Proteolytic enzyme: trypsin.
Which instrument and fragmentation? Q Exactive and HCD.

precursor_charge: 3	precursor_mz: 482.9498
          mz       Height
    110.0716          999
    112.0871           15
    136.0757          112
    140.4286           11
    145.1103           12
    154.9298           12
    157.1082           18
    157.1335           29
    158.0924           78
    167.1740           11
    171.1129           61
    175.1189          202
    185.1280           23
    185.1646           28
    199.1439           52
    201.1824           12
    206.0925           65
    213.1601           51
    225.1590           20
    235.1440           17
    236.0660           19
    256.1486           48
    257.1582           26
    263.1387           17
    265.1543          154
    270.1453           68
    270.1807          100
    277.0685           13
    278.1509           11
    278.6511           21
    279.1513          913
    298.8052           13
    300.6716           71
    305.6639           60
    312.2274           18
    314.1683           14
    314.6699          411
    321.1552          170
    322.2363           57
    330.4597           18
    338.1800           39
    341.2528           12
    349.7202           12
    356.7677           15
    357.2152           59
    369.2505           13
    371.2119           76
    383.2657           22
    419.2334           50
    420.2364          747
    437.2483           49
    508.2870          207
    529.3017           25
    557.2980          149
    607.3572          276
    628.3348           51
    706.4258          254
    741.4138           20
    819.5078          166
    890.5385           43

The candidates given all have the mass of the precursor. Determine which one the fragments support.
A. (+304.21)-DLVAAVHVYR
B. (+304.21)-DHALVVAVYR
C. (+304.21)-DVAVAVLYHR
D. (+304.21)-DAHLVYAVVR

(+304.21)-DHALVVAVYR, candidate B. Ion types: b and y; matched: 4 for A, 15 for B, 2 for C and 9 for D.

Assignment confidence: very strong
Assignments: Imm-H 110.0716, Imm-R-17 112.0871, Imm-Y 136.0757, y1-18 157.1082, internal AL-28 157.1335, y1-17 158.0924, internal VA 171.1129, y1 175.1189, internal AL 185.1280, internal LV-28 185.1646, internal VV 199.1439, internal LV 213.1601, internal VY-28 235.1440, internal VY 263.1387, b2-18^2+ 270.1453, internal VVA 270.1807, b2^2+ 279.1513, b3-18^2+ 305.6639, internal LVV 312.2274, b3^2+ 314.6699, y2-17 321.1552, y2 338.1800, internal VVAV 369.2505, b4^2+ 371.2119, internal ALVV 383.2657, b1 420.2364, y3 437.2483, y4 508.2870, a2 529.3017, b2 557.2980, y5 607.3572, b3 628.3348, y6 706.4258, b4 741.4138, y7 819.5078, y8 890.5385